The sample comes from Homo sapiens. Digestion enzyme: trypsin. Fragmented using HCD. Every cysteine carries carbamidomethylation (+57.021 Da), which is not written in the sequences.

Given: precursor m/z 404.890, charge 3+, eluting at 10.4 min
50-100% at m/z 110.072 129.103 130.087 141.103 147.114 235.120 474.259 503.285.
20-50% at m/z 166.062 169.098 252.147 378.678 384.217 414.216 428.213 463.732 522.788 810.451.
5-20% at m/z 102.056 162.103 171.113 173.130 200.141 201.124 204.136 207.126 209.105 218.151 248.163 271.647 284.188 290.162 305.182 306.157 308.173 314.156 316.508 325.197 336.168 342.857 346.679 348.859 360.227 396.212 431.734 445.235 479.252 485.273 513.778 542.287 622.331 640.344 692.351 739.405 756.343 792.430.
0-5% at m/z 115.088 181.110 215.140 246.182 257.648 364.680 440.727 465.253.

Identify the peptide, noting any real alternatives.
PAPHAVHPTGTK 99%

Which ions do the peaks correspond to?
110.072 (immonium H), 129.103 (y1-H2O), 130.087 (y1-NH3), 141.103 (a2), 147.114 (y1), 169.098 (b2), 171.113 (int AV), 181.110 (int HA-CO), 207.126 (int PH-CO), 209.105 (int HA), 235.120 (int PH), 248.163 (y2), 252.147 (y5++), 305.182 (y3), 306.157 (int APH), 308.173 (int HAV), 316.508 (y9+++), 336.168 (int HPT), 348.859 (y10+++), 445.235 (int HAVH), 465.253 (y9-H2O++), 474.259 (y9++), 485.273 (y5-H2O), 503.285 (y5), 513.778 (y10-H2O++), 522.788 (y10++), 542.287 (int PHAVH), 622.331 (y6-H2O), 640.344 (y6), 810.451 (y8)